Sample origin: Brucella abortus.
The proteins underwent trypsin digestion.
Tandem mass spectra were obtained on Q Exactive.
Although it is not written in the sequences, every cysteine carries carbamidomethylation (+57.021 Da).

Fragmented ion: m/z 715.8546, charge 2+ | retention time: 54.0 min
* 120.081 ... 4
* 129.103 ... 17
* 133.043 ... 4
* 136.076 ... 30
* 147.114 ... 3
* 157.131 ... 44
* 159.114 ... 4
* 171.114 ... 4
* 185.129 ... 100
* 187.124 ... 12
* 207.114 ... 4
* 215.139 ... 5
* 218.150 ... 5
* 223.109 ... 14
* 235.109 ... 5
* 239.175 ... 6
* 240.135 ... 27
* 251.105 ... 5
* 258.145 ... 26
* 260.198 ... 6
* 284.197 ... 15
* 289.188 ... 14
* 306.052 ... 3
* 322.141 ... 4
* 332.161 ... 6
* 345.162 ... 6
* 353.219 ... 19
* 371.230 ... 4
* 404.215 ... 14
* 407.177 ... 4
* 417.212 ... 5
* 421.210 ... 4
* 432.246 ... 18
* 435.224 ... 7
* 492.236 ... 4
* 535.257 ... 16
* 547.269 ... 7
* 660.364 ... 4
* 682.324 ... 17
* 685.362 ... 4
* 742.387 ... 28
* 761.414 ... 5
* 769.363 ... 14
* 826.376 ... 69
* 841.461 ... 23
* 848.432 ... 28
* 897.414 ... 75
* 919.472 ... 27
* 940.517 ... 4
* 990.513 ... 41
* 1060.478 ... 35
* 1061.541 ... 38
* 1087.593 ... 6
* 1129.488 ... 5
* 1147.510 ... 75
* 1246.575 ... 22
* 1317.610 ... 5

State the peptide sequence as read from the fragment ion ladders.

A precursor at m/z 715.8546 with charge 2+ means a neutral mass of 1429.695 Da.

y-ion ladder, read starting at the C-terminus, from H2O plus a proton (19.018):
y1 147.114: +128.096 = K
y2 218.150: +71.036 = A
y3 289.188: +71.038 = A
y4 404.215: +115.027 = D
y5 535.257: +131.042 = M
y6 682.324: +147.067 = F
y7 769.363: +87.039 = S
y8 826.376: +57.013 = G
y9 897.414: +71.038 = A
y10 1060.478: +163.064 = Y
y11 1147.510: +87.032 = S
y12 1246.575: +99.065 = V
y13 1317.610: +71.035 = A
Gap from the last y ion to MH+: 113.09 = L/I

b fragments, read from the N-terminus, starting with one proton (1.007):
b2 185.129: +184.122 = a gap, perhaps A + L/I
b3 284.197: +99.068 = V
b4 371.230: +87.033 = S

Record: peptide IAVSYAGSFMDAAK, matched; mass 1429.691 Da, calculated. Note that the steps do not separate L from I.

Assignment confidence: very high
Annotation: 120.081 immonium F, 129.103 y1-H2O, 136.076 immonium Y, 147.114 y1, 171.114 int. AV, 185.129 b2, 207.114 int. YA-CO, 218.150 y2, 223.109 int. SY-CO, 235.109 int. YA, 251.105 int. SY, 284.197 b3, 289.188 y3, 322.141 int. SYA, 353.219 b4-H2O, 371.230 b4, 404.215 y4, 421.210 int. AVSY, 535.257 y5, 682.324 y6, 769.363 y7, 826.376 y8, 897.414 y9, 1060.478 y10, 1129.488 y11-H2O, 1147.510 y11, 1246.575 y12, 1317.610 y13
Apparently also in the isolation window: GVTLAAASTLDGDLK (2+), giving 258.145 b3, 260.198 y2, 432.246 y4, 547.269 y5, 919.472 y9, 990.513 y10